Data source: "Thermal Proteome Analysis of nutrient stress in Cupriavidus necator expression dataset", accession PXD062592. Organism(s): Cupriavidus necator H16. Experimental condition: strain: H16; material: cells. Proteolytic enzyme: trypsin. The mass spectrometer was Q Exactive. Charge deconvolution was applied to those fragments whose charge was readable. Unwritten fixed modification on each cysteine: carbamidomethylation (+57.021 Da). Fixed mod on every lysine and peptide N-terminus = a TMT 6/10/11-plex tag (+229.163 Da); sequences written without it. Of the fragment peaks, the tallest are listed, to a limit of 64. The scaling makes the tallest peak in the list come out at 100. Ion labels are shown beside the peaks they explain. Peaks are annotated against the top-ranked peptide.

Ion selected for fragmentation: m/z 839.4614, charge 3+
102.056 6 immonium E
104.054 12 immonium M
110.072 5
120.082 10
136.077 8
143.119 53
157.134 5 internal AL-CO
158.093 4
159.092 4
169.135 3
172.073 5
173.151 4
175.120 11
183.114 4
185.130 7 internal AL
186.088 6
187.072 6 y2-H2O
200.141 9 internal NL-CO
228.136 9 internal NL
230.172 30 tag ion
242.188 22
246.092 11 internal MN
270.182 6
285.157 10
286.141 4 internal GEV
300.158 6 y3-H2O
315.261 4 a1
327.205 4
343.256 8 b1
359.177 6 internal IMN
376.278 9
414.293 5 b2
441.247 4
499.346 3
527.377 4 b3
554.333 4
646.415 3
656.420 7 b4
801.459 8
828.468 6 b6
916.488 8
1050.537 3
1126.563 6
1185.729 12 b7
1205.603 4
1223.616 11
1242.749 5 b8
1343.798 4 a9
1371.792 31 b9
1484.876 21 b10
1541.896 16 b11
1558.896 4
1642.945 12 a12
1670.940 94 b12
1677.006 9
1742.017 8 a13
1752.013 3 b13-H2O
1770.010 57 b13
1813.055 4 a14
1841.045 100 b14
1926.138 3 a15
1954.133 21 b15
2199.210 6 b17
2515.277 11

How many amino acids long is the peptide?
Residue count: 20.

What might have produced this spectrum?
LALEGDKGELGEVAIMNLAD
Conf.: confident

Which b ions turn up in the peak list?
b1, b2, b3, b4, b6, b7, b8, b9, b10, b11, b12, b13, b14, b15 and b17.

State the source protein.
Elongation factor Tu (tuf1, Q0K5Z9), residues 177 to 196.

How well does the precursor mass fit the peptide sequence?
The expected m/z is 839.4609, making the error +0.6 ppm.

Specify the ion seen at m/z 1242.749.
You are looking at b8 at m/z 1242.749, which corresponds to the first 8 residues (LALEGDKG), charge 1+.